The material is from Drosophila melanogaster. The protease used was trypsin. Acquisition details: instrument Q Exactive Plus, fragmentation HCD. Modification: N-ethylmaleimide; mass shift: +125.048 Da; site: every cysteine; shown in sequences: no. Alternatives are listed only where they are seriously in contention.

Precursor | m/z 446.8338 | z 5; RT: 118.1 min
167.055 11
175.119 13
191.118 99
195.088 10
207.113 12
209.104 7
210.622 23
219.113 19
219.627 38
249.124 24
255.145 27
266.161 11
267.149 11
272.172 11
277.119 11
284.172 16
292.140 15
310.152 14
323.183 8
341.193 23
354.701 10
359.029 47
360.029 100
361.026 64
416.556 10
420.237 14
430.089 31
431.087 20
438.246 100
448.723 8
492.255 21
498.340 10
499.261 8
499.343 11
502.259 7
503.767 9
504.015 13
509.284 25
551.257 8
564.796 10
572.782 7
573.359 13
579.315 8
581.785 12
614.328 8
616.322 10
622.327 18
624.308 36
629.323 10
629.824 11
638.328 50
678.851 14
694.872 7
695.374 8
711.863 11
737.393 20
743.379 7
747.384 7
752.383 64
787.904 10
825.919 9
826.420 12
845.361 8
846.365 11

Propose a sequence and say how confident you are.
AFFETDRKHFTILDAPGHK
Match confidence: very high
Alternatives: none

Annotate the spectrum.
- 438.246: y4
- 191.118: a2
- 219.627: y4++
- 624.308: y6
- 255.145: y5++
- 509.284: y5
- 341.193: y3
- 492.255: y5-NH3
- 737.393: y7
- 219.113: b2
- 622.327: y16+++
- 284.172: y2
- 292.140: internal-PGH
- 420.237: y4-H2O
- 266.161: y2-H2O
- 579.315: y15+++
- 323.183: y3-H2O
- 747.384: b12++